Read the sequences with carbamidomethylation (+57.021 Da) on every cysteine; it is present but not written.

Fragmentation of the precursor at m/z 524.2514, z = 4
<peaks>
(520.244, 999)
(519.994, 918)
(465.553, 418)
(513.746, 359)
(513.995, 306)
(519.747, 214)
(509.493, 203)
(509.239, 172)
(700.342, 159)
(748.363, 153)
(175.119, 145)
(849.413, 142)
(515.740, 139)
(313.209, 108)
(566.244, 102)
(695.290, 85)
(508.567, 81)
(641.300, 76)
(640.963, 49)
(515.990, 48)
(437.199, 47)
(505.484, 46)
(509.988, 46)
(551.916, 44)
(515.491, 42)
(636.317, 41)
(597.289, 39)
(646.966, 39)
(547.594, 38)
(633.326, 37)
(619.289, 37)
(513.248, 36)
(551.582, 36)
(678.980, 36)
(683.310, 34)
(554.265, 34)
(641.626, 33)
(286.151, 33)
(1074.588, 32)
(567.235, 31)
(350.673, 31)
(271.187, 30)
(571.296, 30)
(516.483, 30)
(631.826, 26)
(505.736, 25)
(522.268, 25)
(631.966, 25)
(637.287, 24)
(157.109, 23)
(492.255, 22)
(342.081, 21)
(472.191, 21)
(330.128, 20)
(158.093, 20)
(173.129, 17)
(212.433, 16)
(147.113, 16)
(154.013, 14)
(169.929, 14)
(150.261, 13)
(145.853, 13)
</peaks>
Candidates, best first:
1. RREEEMRRQQEEMMR	almost certain
Formula: C80H140N32O28S3
Precursor error: +4.2 ppm
Bonds covered: 10 of 14
Protein match: Non-POU domain-containing octamer-binding protein (NONO, Q15233)
Position in protein: 350-364
Organism: Homo sapiens
Precursor neutral mass: 2092.976 Da
Residues the ladder does not order: M6-R7, R8-Q9
Annotation: 157.109 -> b(2)++, 158.093 -> y(1)-NH3, 175.119 -> y(1), 286.151 -> b(4)++, 313.209 -> b(2), 350.673 -> b(5)++, 437.199 -> y(3), 465.553 -> y(10)+++, 508.567 -> y(11)+++, 519.747 -> precursor-H2O++++, 519.994 -> precursor-NH3++++, 520.244 -> precursor-NH3++++ isotope, 551.582 -> y(12)+++, 551.916 -> y(12)+++ isotope, 554.265 -> y(8)++, 566.244 -> y(4), 571.296 -> b(4), 636.317 -> b(9)++, 683.310 -> b(5)-NH3, 695.290 -> y(5), 700.342 -> b(5)

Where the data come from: Taxon: Homo sapiens. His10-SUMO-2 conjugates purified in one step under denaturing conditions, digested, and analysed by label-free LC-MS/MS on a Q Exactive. Sample details: strain: U2OS; treatment: hydroxyurea; time: 24 h; extract: His10-SUMO-2 conjugate purification (denaturing). Enzyme used for proteolysis: trypsin. Fragmentation mode: HCD.